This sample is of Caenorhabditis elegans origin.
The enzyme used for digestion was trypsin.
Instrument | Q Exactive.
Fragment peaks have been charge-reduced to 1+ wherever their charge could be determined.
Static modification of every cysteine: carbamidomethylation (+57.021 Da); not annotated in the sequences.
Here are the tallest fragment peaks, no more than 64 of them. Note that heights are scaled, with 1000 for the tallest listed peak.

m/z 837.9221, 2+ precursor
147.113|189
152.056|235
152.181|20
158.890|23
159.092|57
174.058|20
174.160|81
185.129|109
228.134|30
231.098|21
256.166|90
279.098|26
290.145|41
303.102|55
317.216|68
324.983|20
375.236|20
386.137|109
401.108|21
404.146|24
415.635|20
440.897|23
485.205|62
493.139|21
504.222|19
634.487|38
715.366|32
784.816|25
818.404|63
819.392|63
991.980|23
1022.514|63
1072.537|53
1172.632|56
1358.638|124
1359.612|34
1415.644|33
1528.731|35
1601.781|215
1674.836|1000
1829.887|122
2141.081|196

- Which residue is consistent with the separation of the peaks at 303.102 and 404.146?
  They sit 101.044 apart, and that matches threonine (T) (residue mass 101.048).

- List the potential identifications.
  [Acetyl]-METVIENRDLDGLK [high]

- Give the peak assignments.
  precursor 1674.836; y1 147.113; b11 1358.638; b3-H2O 386.137; y3 317.216; b4-H2O 485.205; y10 1172.632; b2 303.102; b13 1528.731; b12 1415.644; b3 404.146; b1 174.058

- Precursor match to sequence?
  Compared with the calculated m/z (837.9220), the error amounts to +0.1 ppm.

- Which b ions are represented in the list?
  b1, b2, b3, b11, b12 and b13.

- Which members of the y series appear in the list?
  y1, y3 and y10.